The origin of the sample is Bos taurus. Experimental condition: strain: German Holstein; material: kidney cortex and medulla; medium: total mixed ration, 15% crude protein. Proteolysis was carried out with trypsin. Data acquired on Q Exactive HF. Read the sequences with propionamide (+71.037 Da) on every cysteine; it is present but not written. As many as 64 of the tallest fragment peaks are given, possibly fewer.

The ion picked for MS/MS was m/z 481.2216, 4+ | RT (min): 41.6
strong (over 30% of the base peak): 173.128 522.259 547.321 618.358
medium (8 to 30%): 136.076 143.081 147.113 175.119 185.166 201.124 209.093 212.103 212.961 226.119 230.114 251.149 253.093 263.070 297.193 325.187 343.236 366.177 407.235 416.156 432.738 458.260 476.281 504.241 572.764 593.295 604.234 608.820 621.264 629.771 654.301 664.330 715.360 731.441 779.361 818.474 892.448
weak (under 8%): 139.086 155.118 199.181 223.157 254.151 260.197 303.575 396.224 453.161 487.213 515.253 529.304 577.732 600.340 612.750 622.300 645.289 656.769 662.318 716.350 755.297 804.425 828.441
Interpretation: NKEDQYDHLDAADM(+15.99)LK - 99%
Monoisotopic mass: 1920.8524 Da
Precursor error: +2.6 ppm
Backbone bonds with an ion: 12 of 15
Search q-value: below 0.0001
Protein: Heat shock 70 kDa protein 4 (HSPA4, E1BBY7)
Species: Bos taurus
Measured neutral mass: 1920.857 Da
Identified fragments: 136.076 imm(Y), 147.113 y1, 226.119 b2-NH3, 260.197 y2, 343.236 y3-CH4SO, 366.177 DHL internal, 407.235 y3, 416.156 YDH internal, 458.260 y4-CH4SO, 487.213 b4, 504.241 y4-H2O, 515.253 y9^2, 522.259 y4, 572.764 y10^2, 593.295 y5, 600.340 y6-CH4SO, 621.264 b10-NH3^2, 622.300 y11-CH4SO^2, 629.771 b10^2, 645.289 y11-H2O^2, 654.301 y11^2, 656.769 b11-NH3^2, 664.330 y6, 715.360 y7-CH4SO, 779.361 y7, 828.441 y8-CH4SO, 892.448 y8